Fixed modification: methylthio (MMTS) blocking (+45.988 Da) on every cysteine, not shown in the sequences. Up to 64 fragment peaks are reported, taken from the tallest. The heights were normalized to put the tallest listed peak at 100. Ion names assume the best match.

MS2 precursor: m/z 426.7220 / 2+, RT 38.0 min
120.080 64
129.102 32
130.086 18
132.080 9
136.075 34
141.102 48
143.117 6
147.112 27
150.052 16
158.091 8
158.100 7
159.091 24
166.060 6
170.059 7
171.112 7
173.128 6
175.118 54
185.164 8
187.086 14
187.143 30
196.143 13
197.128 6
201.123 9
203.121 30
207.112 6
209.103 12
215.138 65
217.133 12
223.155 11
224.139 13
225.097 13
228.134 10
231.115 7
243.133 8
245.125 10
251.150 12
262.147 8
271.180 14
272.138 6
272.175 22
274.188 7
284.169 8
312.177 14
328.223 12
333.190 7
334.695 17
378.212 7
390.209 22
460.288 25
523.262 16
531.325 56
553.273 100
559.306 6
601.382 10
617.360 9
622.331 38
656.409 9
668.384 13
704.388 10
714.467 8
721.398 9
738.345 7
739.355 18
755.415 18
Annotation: 175.12 y1 +R; 333.19 y3 +TG; 390.21 y4 +G; 553.27 y5 +Y; 739.36 y6 +W; 158.09 y1-NH3; 272.18 a2; 136.08 imm(Y); 159.09 imm(W)
Sequences that fit:
#1 LWYGTGR 90%
Monoisotopic mass: 851.4290 Da
Bonds covered: 5 of 6
Protein: Carbohydrate sulfotransferase 1 (Chst1, Q9EQC0)
Location: 256-262
Order not shown by the fragments: T5-G6

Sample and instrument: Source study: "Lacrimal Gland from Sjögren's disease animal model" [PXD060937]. Source organism: Mus musculus. The study compares the lacrimal gland proteome of a mouse model of Sjögren's disease and aqueous-deficient dry eye with wild-type control mice. Lacrimal glands from 38-week-old male NOD-derived NOR/LtJ mice and age- and sex-matched BALB/c controls were analysed by label-free quantitative proteomics. Experimental condition: material: lacrimal gland; strain: NOR/LtJ (NOD-derived); health: Sjögren's disease model (dry eye); time: 38 weeks of age; extract: urea lysate, S-Trap tryptic digest. The protein sample was treated with trypsin for digestion. Spectra were acquired by HCD fragmentation; the instrument was Orbitrap Fusion ETD.